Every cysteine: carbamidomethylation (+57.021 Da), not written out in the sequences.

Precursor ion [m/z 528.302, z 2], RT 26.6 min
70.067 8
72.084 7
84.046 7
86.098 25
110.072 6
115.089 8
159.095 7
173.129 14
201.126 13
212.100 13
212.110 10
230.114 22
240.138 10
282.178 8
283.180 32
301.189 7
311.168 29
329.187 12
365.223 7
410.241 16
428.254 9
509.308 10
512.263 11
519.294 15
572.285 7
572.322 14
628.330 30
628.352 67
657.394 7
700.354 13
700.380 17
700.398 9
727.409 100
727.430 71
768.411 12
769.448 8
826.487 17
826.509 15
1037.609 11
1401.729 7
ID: AGTVVVPAWR - 90%
PTMs: none; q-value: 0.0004
Fragment ions: 70.067 P immonium; 173.129 TV-CO internal; 201.126 TV internal; 212.100 b3-H2O; 230.114 b3; 301.189 a4; 311.168 b4-H2O; 329.187 b4; 410.241 b5-H2O; 428.254 b5; 509.308 b6-H2O; 512.263 y4-NH3; 519.294 parent-H2O^2+; 628.352 y5; 727.430 y6; 826.487 y7

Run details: Derived from Streptomyces globisporus. Recorded for this sample: material: mycelium; setting: rhizosphere isolate of wild medicinal plants; medium: ISP-4 broth; time: 3 days growth; extract: intracellular proteins, tryptic digest. For digestion, trypsin was used. MS/MS acquired on TripleTOF 5600.